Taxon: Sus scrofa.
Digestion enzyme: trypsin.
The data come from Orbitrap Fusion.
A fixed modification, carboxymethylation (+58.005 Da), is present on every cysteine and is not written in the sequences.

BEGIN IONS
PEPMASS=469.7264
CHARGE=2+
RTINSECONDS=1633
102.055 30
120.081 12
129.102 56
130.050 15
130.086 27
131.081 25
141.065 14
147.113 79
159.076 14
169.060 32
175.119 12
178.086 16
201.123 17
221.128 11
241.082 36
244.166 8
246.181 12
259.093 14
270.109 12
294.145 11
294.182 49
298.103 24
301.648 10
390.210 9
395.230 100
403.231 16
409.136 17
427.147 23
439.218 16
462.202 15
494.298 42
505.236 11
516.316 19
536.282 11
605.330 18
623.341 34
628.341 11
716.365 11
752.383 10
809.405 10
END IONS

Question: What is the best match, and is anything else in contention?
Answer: EGEEVTFK
Certainty: 0.99

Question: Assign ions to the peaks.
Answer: 102.055: a1, 120.081: imm. F, 129.102: y1-H2O, 130.086: y1-NH3, 147.113: y1, 159.076: a2, 169.060: b2-H2O, 201.123: int(VT), 241.082: int(EE-H2O), 259.093: int(EE), 294.182: y2, 298.103: b3-H2O, 395.230: y3, 427.147: b4-H2O, 494.298: y4, 605.330: y5-H2O, 623.341: y5, 752.383: y6, 809.405: y7

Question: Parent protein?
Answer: Cytoplasmic dynein 1 heavy chain 1 (A0A480ITF4), residues 1700 to 1707 (other genes whose proteins hold it: 20).

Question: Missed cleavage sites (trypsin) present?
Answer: No, none.